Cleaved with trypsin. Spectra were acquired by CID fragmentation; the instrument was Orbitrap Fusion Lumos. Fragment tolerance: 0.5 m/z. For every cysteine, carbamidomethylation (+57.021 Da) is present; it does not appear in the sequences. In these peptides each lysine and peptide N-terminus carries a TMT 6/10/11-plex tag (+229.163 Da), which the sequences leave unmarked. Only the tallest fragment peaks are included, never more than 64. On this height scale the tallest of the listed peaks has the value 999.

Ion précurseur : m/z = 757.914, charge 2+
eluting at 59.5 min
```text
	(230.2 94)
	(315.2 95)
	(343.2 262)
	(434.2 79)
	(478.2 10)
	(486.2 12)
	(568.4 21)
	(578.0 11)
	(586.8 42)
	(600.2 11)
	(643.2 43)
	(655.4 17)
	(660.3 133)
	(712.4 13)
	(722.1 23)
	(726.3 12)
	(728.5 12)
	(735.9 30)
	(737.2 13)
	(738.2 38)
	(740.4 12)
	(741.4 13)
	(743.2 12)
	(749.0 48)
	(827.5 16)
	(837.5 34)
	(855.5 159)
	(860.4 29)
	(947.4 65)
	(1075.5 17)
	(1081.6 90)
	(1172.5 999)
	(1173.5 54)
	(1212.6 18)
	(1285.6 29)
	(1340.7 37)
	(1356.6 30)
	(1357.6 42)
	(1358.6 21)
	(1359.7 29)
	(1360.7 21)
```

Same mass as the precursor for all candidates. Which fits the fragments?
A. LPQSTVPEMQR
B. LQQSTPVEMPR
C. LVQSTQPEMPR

A. b and y ions matched to peaks: 14 for A, 5 for B and 5 for C.

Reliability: 99%
Assigned peaks: a1+ = 315.2, b1+ = 343.2, y3+ = 434.2, b3+ = 568.4, y10++ = 586.8, y5-NH3+ = 643.2, b4+ = 655.4, y5+ = 660.3, y6-H2O+ = 741.4, p-H2O++ = 749.0, b6-H2O+ = 837.5, b6+ = 855.5, y7+ = 860.4, y8+ = 947.4, b8+ = 1081.6, y10+ = 1172.5, y10+ M+1 = 1173.5, b9+ = 1212.6, b10+ = 1340.7